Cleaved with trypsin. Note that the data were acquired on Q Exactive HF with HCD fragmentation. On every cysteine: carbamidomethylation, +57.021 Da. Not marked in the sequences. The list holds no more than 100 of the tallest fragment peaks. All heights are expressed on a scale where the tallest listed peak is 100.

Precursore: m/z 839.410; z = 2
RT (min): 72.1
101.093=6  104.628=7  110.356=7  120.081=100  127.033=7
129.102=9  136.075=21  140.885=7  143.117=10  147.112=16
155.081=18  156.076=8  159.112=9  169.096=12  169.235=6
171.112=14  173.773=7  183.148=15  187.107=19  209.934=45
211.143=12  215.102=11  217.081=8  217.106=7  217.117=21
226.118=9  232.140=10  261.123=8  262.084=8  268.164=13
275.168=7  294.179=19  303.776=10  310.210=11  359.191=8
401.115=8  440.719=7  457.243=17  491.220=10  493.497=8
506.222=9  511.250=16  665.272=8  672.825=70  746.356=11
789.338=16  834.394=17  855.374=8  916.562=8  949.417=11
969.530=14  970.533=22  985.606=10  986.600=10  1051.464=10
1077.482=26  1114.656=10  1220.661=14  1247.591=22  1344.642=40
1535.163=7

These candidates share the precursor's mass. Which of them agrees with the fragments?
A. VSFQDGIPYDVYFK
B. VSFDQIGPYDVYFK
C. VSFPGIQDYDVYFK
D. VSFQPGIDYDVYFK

C (VSFPGIQDYDVYFK).

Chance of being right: 99%
Fragment ions: 120.081 is imm. F; 672.825 is y11++; 1344.642 is y11+; 1077.482 is y8+; 1247.591 is y10+; 136.075 is imm. Y; 187.107 is b2+; 294.179 is y2+; 155.081 is internal PG; 457.243 is y3+; 834.394 is y6+; 147.112 is y1+; 511.250 is internal PGIQD; 171.112 is internal GI; 268.164 is internal PGI; 169.096 is b2-H2O+; 949.417 is y7+; 215.102 is internal DV; 746.356 is y12++; 143.117 is internal GI-CO; 129.102 is y1-H2O+; 159.112 is a2+